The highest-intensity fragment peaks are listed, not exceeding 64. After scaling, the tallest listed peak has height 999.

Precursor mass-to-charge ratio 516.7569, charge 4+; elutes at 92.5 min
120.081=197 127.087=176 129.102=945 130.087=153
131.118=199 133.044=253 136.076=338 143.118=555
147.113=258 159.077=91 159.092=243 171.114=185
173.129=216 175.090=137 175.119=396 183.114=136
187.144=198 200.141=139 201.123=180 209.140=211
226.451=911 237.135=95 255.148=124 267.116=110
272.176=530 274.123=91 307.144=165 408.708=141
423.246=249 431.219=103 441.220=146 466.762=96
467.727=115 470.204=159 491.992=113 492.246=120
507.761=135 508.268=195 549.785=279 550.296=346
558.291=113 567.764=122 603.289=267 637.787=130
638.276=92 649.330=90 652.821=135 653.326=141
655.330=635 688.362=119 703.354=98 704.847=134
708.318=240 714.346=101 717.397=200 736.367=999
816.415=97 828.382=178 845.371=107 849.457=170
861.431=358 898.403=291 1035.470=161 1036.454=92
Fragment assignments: y1-H2O 129.10 | Imm-Y 136.08 | y7 898.40 | y10++ 603.29 | y1 147.11 | Imm-C(cam) 133.04 | y2 307.14 | y8 1035.47 | y3 470.20 | y1-NH3 130.09 | y11++ isotope 653.33 | y11++ 652.82 | y9++ 567.76 | b5 558.29 | y12++ 703.35
ID: KNLDSTTVAVHGEEIYC[+57.0215]K
ID confidence: 0.99
Competing matches: none
Mods: carbamidomethylation on C17
Calculated mass: 2062.9994 Da
Matched intensity: 25%
Bond coverage: 10 of 17
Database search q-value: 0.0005
Protein's organism: Homo sapiens
Observed mass: 2062.998 Da
Order not fixed by the main ion series: K1-S5, G12-I15

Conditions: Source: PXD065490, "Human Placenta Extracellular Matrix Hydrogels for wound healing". Species of origin: Homo sapiens. Conditions of this sample: material: decellularized placental extracellular matrix. Protein digestion was performed with trypsin. MS/MS acquired on Orbitrap Exploris 480.